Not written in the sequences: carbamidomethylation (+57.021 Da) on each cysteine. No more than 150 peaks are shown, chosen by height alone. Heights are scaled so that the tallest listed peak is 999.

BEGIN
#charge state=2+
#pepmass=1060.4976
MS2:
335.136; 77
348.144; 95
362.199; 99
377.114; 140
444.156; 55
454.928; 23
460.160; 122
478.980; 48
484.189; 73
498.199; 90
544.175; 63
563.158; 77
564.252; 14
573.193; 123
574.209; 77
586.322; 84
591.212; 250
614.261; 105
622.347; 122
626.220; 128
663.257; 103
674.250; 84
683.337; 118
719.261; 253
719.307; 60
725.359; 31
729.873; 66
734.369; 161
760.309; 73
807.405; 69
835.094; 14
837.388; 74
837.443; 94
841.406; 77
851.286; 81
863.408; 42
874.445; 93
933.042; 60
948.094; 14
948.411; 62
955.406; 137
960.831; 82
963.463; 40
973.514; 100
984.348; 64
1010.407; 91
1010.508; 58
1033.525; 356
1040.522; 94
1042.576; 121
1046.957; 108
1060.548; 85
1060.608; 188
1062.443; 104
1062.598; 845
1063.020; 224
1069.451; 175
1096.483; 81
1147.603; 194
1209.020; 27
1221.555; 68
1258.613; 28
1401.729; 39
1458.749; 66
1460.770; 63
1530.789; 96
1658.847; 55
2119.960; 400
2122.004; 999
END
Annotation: 362.199 y4, 564.252 y6, 734.369 y8, 863.408 y9, 1033.525 y11, 1401.729 y15, 1458.749 y16, 729.873 y16²⁺, 1658.847 y18, 591.212 b5, 719.261 b7, 444.156 b4-H2O, 573.193 b5-H2O, 1069.451 b11-H2O, 377.114 internal CSE
Call: VDCSEAGPGTLGLEAVSDSGAK
Probability: 90%
Other possibilities: none
Modifications: only the fixed ones | Chemical formula: C86H142N24O36S | Calculated mass: 2118.9739 Da | Mass error: +3.2 ppm | Bonds covered: 9 of 21 | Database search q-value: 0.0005 | Source protein: Filamin-B (Flnb, Q80X90) | Protein's organism: Mus musculus | Specificity: one end was not made by the enzyme | Residues the ladder does not order: V1-S4, P8-L11, G12-L13, A15-V16, S17-D18, S19-K22

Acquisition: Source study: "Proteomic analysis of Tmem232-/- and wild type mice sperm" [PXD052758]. The sample comes from Mus musculus. Conditions of this sample: material: sperm from caudal epididymis; time: 8 weeks old; multiplexed genotypes: Tmem232 knockout and wild type. Protease: trypsin. Measured on timsTOF Pro. Fragment peaks have been charge-reduced to 1+ wherever their charge could be determined.